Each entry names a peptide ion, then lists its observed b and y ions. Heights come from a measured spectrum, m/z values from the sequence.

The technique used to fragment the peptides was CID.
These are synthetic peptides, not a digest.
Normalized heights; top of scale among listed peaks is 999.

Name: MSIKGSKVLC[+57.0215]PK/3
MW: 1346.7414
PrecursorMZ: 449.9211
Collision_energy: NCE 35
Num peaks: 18
219.080 40 b2
244.166 40 y2
308.678 110 y5++
366.707 30 b7++
372.725 20 y6++
404.196 80 y3
416.241 150 y7++
444.752 30 y8++
508.800 70 y9++
517.280 260 y4
552.799 10 b10++
565.342 320 y10++
601.325 100 b11++
604.312 20 b6
608.858 999 y11++
616.349 140 y5
732.407 90 b7
888.497 20 y8

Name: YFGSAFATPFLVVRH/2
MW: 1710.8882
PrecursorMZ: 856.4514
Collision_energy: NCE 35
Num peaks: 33
311.139 30 b2
312.178 80 y2
368.160 30 b3
411.246 130 y3
434.264 20 y7++
455.193 20 b4
484.787 20 y8++
510.315 170 y4
520.306 10 y9++
526.230 60 b5
593.840 40 y10++
623.399 80 y5
629.359 60 y11++
673.298 120 b6
701.385 280 y13++
744.335 100 b7
770.467 70 y6
774.920 100 y14++
778.917 80 b14++
845.383 50 b8
867.520 999 y7
942.436 20 b9
968.568 609 y8
1039.605 569 y9
1089.504 40 b10
1186.673 420 y10
1202.588 40 b11
1257.710 130 y11
1301.656 40 b12
1344.742 20 y12
1400.725 40 b13
1401.764 110 y13
1556.826 90 b14

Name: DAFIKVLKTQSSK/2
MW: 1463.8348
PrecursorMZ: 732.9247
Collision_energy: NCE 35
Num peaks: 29
234.145 30 y2
321.177 100 y3
334.140 579 b3
445.769 70 y8++
447.224 210 b4
449.235 50 y4
458.287 10 b8++
508.811 10 b9++
509.816 200 y9++
550.283 509 y5
566.358 280 y10++
572.840 30 b10++
575.319 80 b5
616.356 30 b11++
639.893 420 y11++
659.872 90 b12++
674.387 589 b6
675.411 679 y12++
678.378 509 y6
787.471 350 b7
791.462 789 y7
890.531 999 y8
915.566 120 b8
1016.614 60 b9
1018.626 809 y9
1131.710 140 y10
1144.672 90 b10
1231.704 70 b11
1318.737 50 b12

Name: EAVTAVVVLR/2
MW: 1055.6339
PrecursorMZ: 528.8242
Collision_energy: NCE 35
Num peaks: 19
175.119 94 y1
201.087 75 b2
288.203 264 y2
300.155 75 b3
379.250 75 y7++
387.271 509 y3
401.203 57 b4
428.784 94 y8++
464.303 38 y9++
472.240 151 b5
486.340 999 y4
571.309 113 b6
585.408 659 y5
656.445 302 y6
670.377 113 b7
757.493 377 y7
769.445 57 b8
856.561 113 y8
882.529 38 b9

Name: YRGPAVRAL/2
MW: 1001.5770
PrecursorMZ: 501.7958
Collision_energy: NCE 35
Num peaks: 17
203.139 57 y2
320.172 257 b2
322.679 29 b6++
342.214 114 y7++
359.240 57 y3
377.193 57 b3
400.730 628 b7++
420.264 57 y8++
436.248 999 b8++
458.309 171 y4
474.246 171 b4
529.346 29 y5
545.283 57 b5
626.398 171 y6
644.352 171 b6
683.420 942 y7
871.490 86 b8

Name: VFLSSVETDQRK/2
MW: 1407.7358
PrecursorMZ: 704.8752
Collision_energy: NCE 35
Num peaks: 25
247.144 220 b2
303.214 140 y2
360.228 70 b3
388.698 20 y6++
431.272 729 y3
438.233 40 y7++
447.260 60 b4
481.749 110 y8++
525.265 440 y9++
534.292 40 b5
546.299 170 y4
581.807 999 y10++
631.822 80 b11++
633.361 80 b6
647.347 470 y5
655.341 440 y11++
762.403 70 b7
776.390 769 y6
863.451 30 b8
875.458 360 y7
962.490 460 y8
978.478 200 b9
1049.522 699 y9
1162.606 310 y10
1262.638 70 b11

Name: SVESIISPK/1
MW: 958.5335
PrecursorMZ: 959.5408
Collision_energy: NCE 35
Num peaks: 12
316.150 85 b3
331.198 926 y3
403.182 219 b4
444.282 634 y4
516.266 390 b5
557.366 256 y5
629.350 256 b6
644.398 999 y6
716.383 439 b7
773.440 341 y7
813.435 85 b8
872.509 24 y8

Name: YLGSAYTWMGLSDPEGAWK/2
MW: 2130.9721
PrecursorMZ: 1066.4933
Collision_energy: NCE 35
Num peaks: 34
333.192 40 y2
404.229 10 y3
461.251 70 y4
492.245 20 b5
590.293 10 y5
655.309 50 b6
687.346 999 y6
688.819 30 y12++
739.343 20 y13++
756.356 40 b7
802.373 280 y7
889.405 579 y8
899.909 10 y16++
928.420 70 y17++
942.436 100 b8
984.962 30 y18++
1002.489 190 y9
1059.510 160 y10
1073.476 20 b9
1130.498 40 b10
1190.551 639 y11
1243.582 160 b11
1330.614 100 b12
1376.630 500 y12
1445.641 390 b13
1477.678 480 y13
1640.741 260 y14
1671.736 50 b15
1711.778 70 y15
1728.757 20 b16
1798.811 10 y16
1799.795 140 b17
1855.832 20 y17
1985.874 80 b18

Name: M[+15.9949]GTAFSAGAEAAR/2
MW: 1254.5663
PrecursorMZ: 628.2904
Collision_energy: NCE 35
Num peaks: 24
205.064 140 b2
246.156 30 y2
306.112 120 b3
317.193 100 y3
377.149 100 b4
440.220 20 y9++
446.236 180 y4
517.273 549 y5
524.217 260 b5
526.262 20 y11++
574.294 579 y6
611.249 100 b6
645.331 400 y7
682.286 100 b7
732.363 999 y8
739.308 20 b8
810.345 40 b9
879.432 719 y9
939.388 60 b10
950.469 519 y10
1010.425 40 b11
1051.517 70 y11
1081.462 50 b12
1108.538 20 y12

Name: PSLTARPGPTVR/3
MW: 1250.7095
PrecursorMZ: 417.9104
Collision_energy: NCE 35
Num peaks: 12
175.119 20 y1
185.092 80 b2
298.176 20 b3
313.685 50 y6++
391.735 20 y7++
399.224 20 b4
427.254 110 y8++
477.778 260 y9++
534.320 539 y10++
539.306 10 b11++
577.836 999 y11++
626.362 40 y6

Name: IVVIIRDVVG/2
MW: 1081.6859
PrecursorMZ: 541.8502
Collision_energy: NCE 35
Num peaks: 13
175.108 50 y2
213.160 90 b2
312.228 60 b3
425.312 60 b4
435.774 40 y8++
454.800 420 b8++
504.334 999 b9++
658.388 100 y6
694.497 30 b6
771.472 110 y7
809.524 30 b7
870.541 290 y8
908.593 430 b8

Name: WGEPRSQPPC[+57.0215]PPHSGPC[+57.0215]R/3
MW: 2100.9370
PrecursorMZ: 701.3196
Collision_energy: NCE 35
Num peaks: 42
244.108 30 b2
245.116 20 y4++
288.632 10 y5++
313.656 10 b5++
357.172 180 b6++
373.151 60 b3
405.687 100 y7++
421.201 30 b7++
432.202 50 y3
454.214 999 y8++
469.728 160 b8++
470.203 100 b4
489.224 190 y4
518.254 130 b9++
534.229 30 y9++
576.256 380 y5
582.755 30 y10++
598.269 260 b10++
626.305 50 b5
631.282 609 y11++
646.796 120 b11++
695.322 170 b12++
713.337 160 b6
738.827 20 y13++
763.852 130 b13++
807.368 150 b14++
810.368 360 y7
816.878 20 y14++
835.878 60 b15++
841.395 450 b7
865.404 390 y15++
884.405 10 b16++
907.420 709 y8
929.925 70 y16++
938.448 20 b8
958.436 230 y17++
964.420 30 b17++
1035.501 10 b9
1067.451 70 y9
1164.504 100 y10
1195.531 320 b10
1261.557 20 y11

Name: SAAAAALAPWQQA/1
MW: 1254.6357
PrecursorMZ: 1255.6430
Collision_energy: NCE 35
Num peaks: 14
532.251 10 y4
556.309 30 b7
627.346 90 b8
629.304 999 y5
700.341 260 y6
724.399 20 b9
813.425 70 y7
884.462 60 y8
910.478 50 b10
955.500 40 y9
1026.537 30 y10
1038.537 150 b11
1097.574 20 y11
1166.595 320 b12